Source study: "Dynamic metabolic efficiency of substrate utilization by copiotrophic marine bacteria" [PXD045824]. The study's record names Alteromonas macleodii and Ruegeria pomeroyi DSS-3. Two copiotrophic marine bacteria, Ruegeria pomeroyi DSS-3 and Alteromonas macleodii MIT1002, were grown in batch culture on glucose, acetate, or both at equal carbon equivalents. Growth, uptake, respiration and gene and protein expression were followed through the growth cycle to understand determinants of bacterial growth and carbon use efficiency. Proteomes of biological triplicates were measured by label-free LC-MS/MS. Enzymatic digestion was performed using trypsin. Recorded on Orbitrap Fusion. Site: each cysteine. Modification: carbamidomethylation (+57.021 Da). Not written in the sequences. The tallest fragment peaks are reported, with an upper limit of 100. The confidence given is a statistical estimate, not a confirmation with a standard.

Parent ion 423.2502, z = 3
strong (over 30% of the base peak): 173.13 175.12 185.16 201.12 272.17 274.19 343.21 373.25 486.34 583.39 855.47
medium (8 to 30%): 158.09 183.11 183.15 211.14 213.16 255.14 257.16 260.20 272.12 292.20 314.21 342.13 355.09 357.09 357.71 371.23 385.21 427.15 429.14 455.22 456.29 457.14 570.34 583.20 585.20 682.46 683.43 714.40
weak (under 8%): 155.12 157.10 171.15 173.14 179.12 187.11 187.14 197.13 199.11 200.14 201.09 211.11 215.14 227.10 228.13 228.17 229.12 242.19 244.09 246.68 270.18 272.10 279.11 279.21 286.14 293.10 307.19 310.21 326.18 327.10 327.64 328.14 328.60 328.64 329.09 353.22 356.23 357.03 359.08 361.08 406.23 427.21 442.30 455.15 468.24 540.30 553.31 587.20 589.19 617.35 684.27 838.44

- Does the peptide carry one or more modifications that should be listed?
  None to report.

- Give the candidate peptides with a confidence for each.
  SILVGDLNIAPR (secure, 99%)

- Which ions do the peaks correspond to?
  - 157.10: VG internal
- 158.09: y1-NH3
- 173.13: a2
- 175.12: y1
- 183.11: b2-H2O
- 185.16: LV-CO internal
- 200.14: LN-CO internal
- 201.12: b2
- 213.16: LV internal
- 228.13: LN internal
- 229.12: DL internal
- 255.14: y2-NH3
- 270.18: LVG internal
- 272.12: VGD internal
- 272.17: y2
- 286.14: GDL internal
- 314.21: b3
- 326.18: y3-NH3
- 343.21: y3
- 385.21: LVGD internal
- 456.29: y4
- 553.31: y5-NH3
- 570.34: y5
- 838.44: y8-NH3
- 855.47: y8

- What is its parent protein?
  Exodeoxyribonuclease III, putative (SPO3425, Q5LMY7, Ruegeria pomeroyi), residues 145 to 156.

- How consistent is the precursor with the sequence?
  The computed m/z is 423.2505; the error is therefore -0.6 ppm.

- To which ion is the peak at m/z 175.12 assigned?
  The peak at m/z 175.12 belongs to y1, i.e. the last residue (R), charge 1+.